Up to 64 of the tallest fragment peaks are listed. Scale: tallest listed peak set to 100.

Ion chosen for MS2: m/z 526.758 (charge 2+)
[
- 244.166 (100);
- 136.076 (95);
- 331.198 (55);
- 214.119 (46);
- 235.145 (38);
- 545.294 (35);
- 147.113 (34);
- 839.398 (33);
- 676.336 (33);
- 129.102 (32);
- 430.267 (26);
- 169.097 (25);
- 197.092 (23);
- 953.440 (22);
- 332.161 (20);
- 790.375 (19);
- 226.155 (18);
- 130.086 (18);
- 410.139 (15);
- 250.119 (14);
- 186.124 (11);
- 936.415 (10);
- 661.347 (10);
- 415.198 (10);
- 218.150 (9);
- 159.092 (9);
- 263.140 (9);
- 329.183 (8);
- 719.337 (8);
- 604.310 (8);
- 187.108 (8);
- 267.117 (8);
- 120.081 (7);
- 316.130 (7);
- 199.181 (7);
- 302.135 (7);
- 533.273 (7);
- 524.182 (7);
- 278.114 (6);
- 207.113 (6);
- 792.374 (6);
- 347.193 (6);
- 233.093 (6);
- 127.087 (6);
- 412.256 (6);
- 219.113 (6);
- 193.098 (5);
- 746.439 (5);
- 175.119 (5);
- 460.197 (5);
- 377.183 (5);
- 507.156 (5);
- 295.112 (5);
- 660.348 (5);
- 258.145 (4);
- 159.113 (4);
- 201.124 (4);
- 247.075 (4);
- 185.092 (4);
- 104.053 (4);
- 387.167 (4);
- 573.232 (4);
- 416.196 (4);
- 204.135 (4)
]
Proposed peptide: VNYMDVSPK (confidence 0.99)
Bonds covered: 8 of 8 | Organism: Fusobacterium nucleatum | Residues the ladder does not order: none
Ions assigned:
[
- 244.166 (100) [y2];
- 136.076 (95) [imm Y];
- 331.198 (55) [y3];
- 214.119 (46) [b2];
- 235.145 (38) [?];
- 545.294 (35) [y5];
- 147.113 (34) [y1];
- 839.398 (33) [y7];
- 676.336 (33) [y6];
- 129.102 (32) [y1-H2O];
- 430.267 (26) [y4];
- 169.097 (25) [int. VS-H2O];
- 197.092 (23) [b2-NH3];
- 953.440 (22) [y8];
- 332.161 (20) [?];
- 790.375 (19) [?];
- 226.155 (18) [y2-H2O];
- 130.086 (18) [y1-NH3];
- 410.139 (15) [int. YMD];
- 250.119 (14) [int. NY-CO];
- 186.124 (11) [a2];
- 936.415 (10) [y8-NH3];
- 661.347 (10) [?];
- 415.198 (10) [?];
- 218.150 (9) [?];
- 159.092 (9) [?];
- 263.140 (9) [?];
- 329.183 (8) [?];
- 719.337 (8) [?];
- 604.310 (8) [?];
- 187.108 (8) [int. VS];
- 267.117 (8) [int. YM-CO];
- 120.081 (7) [?];
- 316.130 (7) [?];
- 199.181 (7) [?];
- 302.135 (7) [int. DVS];
- 533.273 (7) [?];
- 524.182 (7) [int. NYMD];
- 278.114 (6) [int. NY];
- 207.113 (6) [?];
- 792.374 (6) [?];
- 347.193 (6) [?];
- 233.093 (6) [?];
- 127.087 (6) [?];
- 412.256 (6) [y4-H2O];
- 219.113 (6) [?];
- 193.098 (5) [?];
- 746.439 (5) [?];
- 175.119 (5) [?];
- 460.197 (5) [?];
- 377.183 (5) [b3];
- 507.156 (5) [?];
- 295.112 (5) [int. YM];
- 660.348 (5) [?];
- 258.145 (4) [?];
- 159.113 (4) [int. VS-CO];
- 201.124 (4) [?];
- 247.075 (4) [int. MD];
- 185.092 (4) [int. SP];
- 104.053 (4) [imm M];
- 387.167 (4) [?];
- 573.232 (4) [?];
- 416.196 (4) [?];
- 204.135 (4) [?]
]

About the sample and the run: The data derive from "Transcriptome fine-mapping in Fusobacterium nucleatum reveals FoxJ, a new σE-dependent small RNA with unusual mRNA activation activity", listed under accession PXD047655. Sampled organism(s): Fusobacterium nucleatum subsp. nucleatum ATCC 23726. The sample was digested using trypsin. Fragmentation by HCD; spectra measured on Orbitrap Fusion.